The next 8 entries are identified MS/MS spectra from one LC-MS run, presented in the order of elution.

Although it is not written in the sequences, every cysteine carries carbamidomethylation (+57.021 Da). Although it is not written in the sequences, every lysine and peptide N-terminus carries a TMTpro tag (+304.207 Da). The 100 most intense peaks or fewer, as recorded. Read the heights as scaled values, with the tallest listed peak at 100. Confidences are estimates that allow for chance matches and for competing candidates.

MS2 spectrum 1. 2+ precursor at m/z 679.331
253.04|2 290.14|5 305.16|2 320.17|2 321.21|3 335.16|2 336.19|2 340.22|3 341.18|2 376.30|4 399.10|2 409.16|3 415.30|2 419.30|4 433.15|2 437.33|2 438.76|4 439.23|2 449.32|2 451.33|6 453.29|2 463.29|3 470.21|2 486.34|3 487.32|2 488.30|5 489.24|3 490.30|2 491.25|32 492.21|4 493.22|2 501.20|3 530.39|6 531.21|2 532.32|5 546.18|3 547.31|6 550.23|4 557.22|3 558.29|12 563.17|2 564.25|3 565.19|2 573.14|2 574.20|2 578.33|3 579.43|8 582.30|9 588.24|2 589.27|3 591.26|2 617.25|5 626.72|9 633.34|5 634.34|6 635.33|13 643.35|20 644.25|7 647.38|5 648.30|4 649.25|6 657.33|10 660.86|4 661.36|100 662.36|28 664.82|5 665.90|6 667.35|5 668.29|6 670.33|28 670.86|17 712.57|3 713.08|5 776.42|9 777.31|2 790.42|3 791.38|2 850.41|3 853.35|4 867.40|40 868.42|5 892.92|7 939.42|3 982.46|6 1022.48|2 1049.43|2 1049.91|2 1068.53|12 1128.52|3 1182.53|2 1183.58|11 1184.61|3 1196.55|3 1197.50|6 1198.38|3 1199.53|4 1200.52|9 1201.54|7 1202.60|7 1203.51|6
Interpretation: ADGVEYEDR [near certain, 99%]
Peak annotations: 290.14 is y2 +DR | 419.30 is y3 +E | 582.30 is y4 +Y | 867.40 is y7 +GVE | 982.46 is y8 +D | 376.30 is b1 +A | 491.25 is b2 +D | 647.38 is b4 +GV | 776.42 is b5 +E | 939.42 is b6 +Y | 1068.53 is b7 +E | 1183.58 is b8 +D | 564.25 is y4-H2O | 850.41 is y7-NH3 | 530.39 is b3-H2O | 463.29 is a2 | 670.33 is p-H2O++ | 492.21 is b2 iso1 | 531.21 is b3-H2O iso1 | 777.31 is b5 iso1 | 868.42 is y7 iso1 | 1184.61 is b8 iso1

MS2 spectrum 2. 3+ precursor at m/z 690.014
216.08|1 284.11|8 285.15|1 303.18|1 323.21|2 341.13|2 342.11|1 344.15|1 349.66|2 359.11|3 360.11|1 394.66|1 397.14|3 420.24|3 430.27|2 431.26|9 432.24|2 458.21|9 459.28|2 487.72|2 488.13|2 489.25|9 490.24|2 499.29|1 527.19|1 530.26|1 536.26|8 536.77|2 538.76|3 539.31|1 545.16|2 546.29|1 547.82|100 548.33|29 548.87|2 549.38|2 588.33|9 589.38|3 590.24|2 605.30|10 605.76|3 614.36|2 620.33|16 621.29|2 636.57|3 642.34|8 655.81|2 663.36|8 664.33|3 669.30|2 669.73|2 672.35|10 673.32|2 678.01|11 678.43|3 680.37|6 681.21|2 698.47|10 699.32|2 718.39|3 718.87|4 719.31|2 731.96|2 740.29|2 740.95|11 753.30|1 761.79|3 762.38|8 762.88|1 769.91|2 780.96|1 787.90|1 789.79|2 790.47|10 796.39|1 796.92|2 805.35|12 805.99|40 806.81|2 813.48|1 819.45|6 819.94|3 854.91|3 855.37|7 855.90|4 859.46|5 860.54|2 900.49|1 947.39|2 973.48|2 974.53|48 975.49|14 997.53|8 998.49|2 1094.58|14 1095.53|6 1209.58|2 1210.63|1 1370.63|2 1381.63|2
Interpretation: DEAAPADPPSDPAVQQR [near certain, 99%]
Peak annotations: 431.26 is y3 +QQR | 698.47 is y6 +PAV | 900.49 is y8 +SD | 997.53 is y9 +P | 1094.58 is y10 +P | 547.82 is y10++ | 605.30 is y11++ +D | 420.24 is b1 +D | 620.33 is b3 +EA | 859.46 is b6 +APA | 974.53 is b7 +D | 536.26 is b8++ +P | 819.45 is b14++ | 947.39 is b16++ +QQ | 538.76 is y10-H2O++ | 663.36 is a4 | 432.24 is y3 iso1 | 621.29 is b3 iso1 | 699.32 is y6 iso1 | 860.54 is b6 iso1 | 975.49 is b7 iso1 | 998.49 is y9 iso1 | 1095.53 is y10 iso1

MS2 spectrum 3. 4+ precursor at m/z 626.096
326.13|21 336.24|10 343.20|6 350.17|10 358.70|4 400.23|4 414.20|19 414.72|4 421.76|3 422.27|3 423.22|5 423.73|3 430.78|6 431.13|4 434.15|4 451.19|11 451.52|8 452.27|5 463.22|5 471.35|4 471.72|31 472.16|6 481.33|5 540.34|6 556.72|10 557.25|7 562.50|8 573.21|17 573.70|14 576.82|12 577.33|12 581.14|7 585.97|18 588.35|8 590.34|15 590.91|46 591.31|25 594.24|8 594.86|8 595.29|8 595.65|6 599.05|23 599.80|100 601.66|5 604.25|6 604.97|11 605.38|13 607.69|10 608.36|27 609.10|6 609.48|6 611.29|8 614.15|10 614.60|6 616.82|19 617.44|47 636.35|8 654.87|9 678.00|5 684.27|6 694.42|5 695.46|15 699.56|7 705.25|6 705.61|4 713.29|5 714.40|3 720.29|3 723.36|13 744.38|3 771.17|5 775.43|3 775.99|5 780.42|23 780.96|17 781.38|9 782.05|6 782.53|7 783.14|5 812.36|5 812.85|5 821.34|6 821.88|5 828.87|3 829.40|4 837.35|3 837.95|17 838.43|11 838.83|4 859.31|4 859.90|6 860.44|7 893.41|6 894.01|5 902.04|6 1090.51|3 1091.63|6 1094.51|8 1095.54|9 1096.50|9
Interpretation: EAGHQDGLTITLTHSNAK [near certain, 99%]
Peak annotations: 451.19 is y1 +K | 636.35 is y3 +NA | 723.36 is y4 +S | 860.44 is y5 +H | 695.46 is y10++ | 780.42 is y12++ +GL | 837.95 is y13++ +D | 562.50 is b3 +EAG | 350.17 is b4++ +H | 414.20 is b5++ +Q | 471.72 is b6++ +D | 556.72 is b8++ +GL | 607.69 is b9++ +T | 1095.54 is b8-NH3 | 654.87 is b10-H2O++ or b16-H2O+++

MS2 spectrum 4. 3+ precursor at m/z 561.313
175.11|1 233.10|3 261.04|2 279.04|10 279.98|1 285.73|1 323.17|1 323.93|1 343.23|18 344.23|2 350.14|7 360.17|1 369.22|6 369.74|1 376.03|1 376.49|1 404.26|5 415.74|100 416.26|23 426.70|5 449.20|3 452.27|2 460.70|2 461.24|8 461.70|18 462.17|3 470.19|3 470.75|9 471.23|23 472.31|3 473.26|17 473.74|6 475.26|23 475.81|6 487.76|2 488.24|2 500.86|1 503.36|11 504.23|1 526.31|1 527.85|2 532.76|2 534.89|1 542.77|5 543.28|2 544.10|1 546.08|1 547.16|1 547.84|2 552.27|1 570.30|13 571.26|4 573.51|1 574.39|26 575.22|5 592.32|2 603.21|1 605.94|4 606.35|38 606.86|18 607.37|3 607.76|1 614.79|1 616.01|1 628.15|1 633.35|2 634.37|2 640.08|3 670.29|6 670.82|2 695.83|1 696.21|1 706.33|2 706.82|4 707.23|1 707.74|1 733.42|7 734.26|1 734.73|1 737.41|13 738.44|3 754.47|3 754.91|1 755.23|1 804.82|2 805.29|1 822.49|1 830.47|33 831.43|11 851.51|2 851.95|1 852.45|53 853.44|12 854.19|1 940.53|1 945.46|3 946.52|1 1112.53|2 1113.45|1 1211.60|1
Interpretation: VVAYDPYVQPAR [near certain, 99%]
Peak annotations: 343.23 is y3 +PAR | 471.23 is y4 +Q | 570.30 is y5 +V | 733.42 is y6 +Y | 830.47 is y7 +P | 415.74 is y7++ | 945.46 is y8 +D | 473.26 is y8++ | 640.08 is y11++ +VAY | 404.26 is b1 +V | 503.36 is b2 +V | 574.39 is b3 +A | 737.41 is b4 +Y | 852.45 is b5 +D | 1112.53 is b7 +PY | 606.35 is b8++ +V | 670.29 is b9++ +Q | 754.47 is b11++ +PA | 475.26 is b6++ or a2 | 472.31 is y4 iso1 | 504.23 is b2 iso1 | 571.26 is y5 iso1 | 575.22 is b3 iso1 | 734.26 is y6 iso1 | 738.44 is b4 iso1 | 831.43 is y7 iso1 | 853.44 is b5 iso1 | 946.52 is y8 iso1 | 1113.45 is b7 iso1

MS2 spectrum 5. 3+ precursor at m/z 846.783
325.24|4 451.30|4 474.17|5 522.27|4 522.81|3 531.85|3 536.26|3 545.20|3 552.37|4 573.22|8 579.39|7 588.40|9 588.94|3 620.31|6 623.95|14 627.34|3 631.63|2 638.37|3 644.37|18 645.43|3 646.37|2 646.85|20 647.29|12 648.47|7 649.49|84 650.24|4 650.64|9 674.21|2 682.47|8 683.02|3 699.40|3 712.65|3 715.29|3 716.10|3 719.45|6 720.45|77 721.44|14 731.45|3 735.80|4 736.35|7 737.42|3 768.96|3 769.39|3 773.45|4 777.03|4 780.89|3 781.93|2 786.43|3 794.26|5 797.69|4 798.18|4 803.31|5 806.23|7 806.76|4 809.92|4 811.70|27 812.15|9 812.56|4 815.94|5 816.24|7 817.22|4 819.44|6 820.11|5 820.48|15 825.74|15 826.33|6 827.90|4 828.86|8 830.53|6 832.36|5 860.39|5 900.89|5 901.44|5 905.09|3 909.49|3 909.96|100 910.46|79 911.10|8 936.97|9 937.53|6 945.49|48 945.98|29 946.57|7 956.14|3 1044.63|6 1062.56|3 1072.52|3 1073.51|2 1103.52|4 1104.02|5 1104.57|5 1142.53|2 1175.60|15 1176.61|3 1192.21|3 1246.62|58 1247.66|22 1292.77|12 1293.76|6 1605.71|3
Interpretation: WEPEESLAPDFNVAPTK [near certain, 99%]
Peak annotations: 451.30 is y1 +K | 552.37 is y2 +T | 649.49 is y3 +P | 720.45 is y4 +A | 1292.77 is y9 | 646.85 is y9++ | 682.47 is y10++ +A | 620.31 is b2 +WE | 1062.56 is b6 | 1175.60 is b7 +L | 588.40 is b7++ | 1246.62 is b8 +A | 623.95 is b8++ | 1605.71 is b11 +PDF | 860.39 is b12++ +N | 909.96 is b13++ +V | 945.49 is b14++ +A | 699.40 is b3-H2O | 721.44 is y4 iso1 | 1176.61 is b7 iso1 | 1247.66 is b8 iso1 | 1293.76 is y9 iso1

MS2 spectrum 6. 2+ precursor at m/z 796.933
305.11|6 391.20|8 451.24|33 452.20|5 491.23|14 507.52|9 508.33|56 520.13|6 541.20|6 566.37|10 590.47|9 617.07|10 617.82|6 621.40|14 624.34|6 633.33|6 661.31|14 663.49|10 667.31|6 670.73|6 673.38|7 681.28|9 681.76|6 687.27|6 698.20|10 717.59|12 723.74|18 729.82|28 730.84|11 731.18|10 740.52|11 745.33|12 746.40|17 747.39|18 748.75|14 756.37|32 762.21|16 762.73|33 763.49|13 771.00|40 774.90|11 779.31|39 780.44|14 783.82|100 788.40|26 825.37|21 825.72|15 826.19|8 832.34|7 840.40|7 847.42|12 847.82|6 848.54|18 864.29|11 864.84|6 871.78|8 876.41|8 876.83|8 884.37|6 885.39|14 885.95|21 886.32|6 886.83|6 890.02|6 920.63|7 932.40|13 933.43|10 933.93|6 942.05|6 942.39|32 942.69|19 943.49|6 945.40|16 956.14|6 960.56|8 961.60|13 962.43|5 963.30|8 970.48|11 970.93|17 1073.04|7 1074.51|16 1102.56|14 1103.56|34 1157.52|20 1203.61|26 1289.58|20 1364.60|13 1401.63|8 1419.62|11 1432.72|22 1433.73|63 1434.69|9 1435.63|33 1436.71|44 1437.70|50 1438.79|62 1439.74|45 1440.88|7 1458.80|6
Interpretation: WLNELIESER [very likely, 90%]
Peak annotations: 391.20 is y3 +SER | 520.13 is y4 +E | 633.33 is y5 +I | 746.40 is y6 +L | 1102.56 is y9 +LNE | 491.23 is b1 +W | 847.42 is b4 +LNE | 960.56 is b5 +L | 1289.58 is b8 +IES | 1401.63 is b9-NH3

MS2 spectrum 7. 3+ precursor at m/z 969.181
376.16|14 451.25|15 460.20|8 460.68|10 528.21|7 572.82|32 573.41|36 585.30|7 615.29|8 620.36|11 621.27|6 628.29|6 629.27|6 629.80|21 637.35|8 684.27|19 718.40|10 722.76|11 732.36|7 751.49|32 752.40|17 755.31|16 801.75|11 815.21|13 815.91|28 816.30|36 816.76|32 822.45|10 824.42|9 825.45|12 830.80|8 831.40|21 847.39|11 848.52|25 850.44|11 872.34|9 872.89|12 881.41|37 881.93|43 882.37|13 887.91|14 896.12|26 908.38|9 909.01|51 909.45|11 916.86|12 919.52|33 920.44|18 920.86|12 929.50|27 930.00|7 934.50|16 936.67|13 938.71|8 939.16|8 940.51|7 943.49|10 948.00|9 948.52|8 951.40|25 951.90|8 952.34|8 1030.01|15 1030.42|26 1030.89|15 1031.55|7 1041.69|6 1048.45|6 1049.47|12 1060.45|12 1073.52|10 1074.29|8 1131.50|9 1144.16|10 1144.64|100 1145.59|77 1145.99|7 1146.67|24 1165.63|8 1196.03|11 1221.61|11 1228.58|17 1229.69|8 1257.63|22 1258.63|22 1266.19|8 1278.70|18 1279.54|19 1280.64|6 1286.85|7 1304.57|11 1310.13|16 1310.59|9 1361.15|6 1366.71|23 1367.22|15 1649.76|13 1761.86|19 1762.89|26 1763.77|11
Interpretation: APFGFGPADGGPSWLPQPANWK [near certain, 99%]
Peak annotations: 451.25 is y1 +K | 637.35 is y2 +W | 751.49 is y3 +N | 822.45 is y4 +A | 919.52 is y5 +P | 1144.64 is y7 +PQ | 572.82 is y7++ | 1257.63 is y8 +L | 1041.69 is y17++ | 376.16 is b1 +A | 620.36 is b3 +PF | 824.42 is b5 +GF | 1049.47 is b8 +GPA | 1221.61 is b10 +DG | 1278.70 is b11 +G | 732.36 is b13++ +PS | 1761.86 is b15 +WL | 881.93 is b15++ | 930.00 is b16++ +P | 1228.58 is b21++ | 815.91 is b14-H2O++ | 752.40 is y3 iso1 | 920.44 is y5 iso1 | 1145.59 is y7 iso1

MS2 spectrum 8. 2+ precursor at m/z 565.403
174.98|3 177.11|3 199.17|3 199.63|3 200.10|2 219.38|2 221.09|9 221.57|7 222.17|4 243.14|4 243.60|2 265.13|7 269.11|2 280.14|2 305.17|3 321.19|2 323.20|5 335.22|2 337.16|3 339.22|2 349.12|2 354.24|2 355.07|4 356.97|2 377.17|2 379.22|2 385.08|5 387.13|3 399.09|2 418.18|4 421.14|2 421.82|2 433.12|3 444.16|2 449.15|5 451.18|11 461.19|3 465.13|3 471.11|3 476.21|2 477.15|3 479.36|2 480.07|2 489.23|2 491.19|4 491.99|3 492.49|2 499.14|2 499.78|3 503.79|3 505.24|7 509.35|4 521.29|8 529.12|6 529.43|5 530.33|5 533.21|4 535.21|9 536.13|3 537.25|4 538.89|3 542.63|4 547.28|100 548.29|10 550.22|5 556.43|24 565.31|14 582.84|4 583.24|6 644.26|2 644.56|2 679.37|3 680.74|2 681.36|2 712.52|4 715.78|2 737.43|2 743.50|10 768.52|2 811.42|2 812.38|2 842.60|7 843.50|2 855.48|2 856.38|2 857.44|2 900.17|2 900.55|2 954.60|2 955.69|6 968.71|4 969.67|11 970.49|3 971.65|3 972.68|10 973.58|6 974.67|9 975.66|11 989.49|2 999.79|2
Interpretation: LLLVVLR [very likely, 90%]
Peak annotations: 174.98 is y1 +R | 387.13 is y3 +VL | 712.52 is y6 +LLV | 418.18 is b1 +L | 644.56 is b3 +LL | 743.50 is b4 +V | 842.60 is b5 +V | 955.69 is b6 +L | 556.43 is p-H2O++ | 843.50 is b5 iso1

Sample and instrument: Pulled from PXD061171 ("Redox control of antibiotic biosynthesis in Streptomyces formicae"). The analysed material came from Streptomyces formicae. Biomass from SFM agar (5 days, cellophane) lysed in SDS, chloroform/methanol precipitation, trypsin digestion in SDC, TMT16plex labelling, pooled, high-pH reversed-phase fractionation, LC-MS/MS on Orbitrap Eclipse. Sample details: material: whole-cell biomass; medium: SFM agar; time: 5 days growth. Proteins were cut into peptides with trypsin. MS instrument: Orbitrap Eclipse | fragmentation: CID. Low-resolution MS/MS; allow 0.5 m/z on fragment masses.